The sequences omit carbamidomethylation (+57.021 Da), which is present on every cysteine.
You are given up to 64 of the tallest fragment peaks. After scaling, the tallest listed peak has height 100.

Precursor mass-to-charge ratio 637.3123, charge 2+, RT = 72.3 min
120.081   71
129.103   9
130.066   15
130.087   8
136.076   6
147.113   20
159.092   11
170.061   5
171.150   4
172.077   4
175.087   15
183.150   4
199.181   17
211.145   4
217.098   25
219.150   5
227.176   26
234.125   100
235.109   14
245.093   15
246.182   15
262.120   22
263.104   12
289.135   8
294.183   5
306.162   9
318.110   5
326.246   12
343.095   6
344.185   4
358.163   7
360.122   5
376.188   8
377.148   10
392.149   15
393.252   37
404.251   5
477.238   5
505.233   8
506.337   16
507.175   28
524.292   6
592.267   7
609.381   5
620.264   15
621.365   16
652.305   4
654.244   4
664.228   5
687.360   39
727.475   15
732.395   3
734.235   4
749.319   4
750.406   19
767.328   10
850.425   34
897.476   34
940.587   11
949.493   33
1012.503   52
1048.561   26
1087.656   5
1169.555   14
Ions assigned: 147.113 [y1]; 246.182 [y2]; 393.252 [y3]; 506.337 [y4]; 621.365 [y5]; 750.406 [y6]; 897.476 [y7]; 1012.503 [y8]; 262.120 [b2]; 377.148 [b3]; 129.103 [y1-H2O]; 130.087 [y1-NH3]; 732.395 [y6-H2O]; 245.093 [b2-NH3]; 360.122 [b3-NH3]; 234.125 [a2]; 235.109 [int(FD-CO)]; 263.104 [int(FD)]; 358.163 [int(EDI)]; 376.188 [int(DIF)]; 392.149 [int(DFE)]; 505.233 [int(FEDI)]; 507.175 [int(DFED)]; 120.081 [imm. F]
Assignment: NFDFEDIFVK
P(correct): 0.99
Modifications: none
Formula: C61H84N12O18
Theoretical neutral mass: 1272.6027 Da
Cleavages seen: 8 of 9
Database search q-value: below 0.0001
Species: Zalophus californianus
Precursor neutral mass: 1272.610 Da
Looks chimeric with: LLVVYPWTQR (2+), giving 227.176 [b2]; 326.246 [b3]; 687.360 [y5]; 850.425 [y6]; 949.493 [y7]; 1048.561 [y8]

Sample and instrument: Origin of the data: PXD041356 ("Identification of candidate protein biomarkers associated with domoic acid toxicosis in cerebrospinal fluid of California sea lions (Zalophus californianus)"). Organism(s): Zalophus californianus. Proteomics of cerebrospinal fluid from stranded California sea lions to find candidate biomarkers of domoic acid toxicosis. Animals were grouped as acute toxicosis (n=8), chronic toxicosis (n=19) or no toxicosis (n=13), with 40 post-mortem CSF samples analysed label-free. Post-mortem CSF (100 µg protein) lysed in SDS/TEAB, reduced with DTT, alkylated with chloroacetamide, S-Trap trypsin digestion, C18 cleanup; nano-LC C18 65 min gradient on Orbitrap Fusion Lumos, positive mode, DDA with HCD. Sample details: material: cerebrospinal fluid; setting: stranded animals in rehabilitation, collected post-mortem. The proteins underwent trypsin digestion. Instrument of acquisition: Orbitrap Fusion Lumos.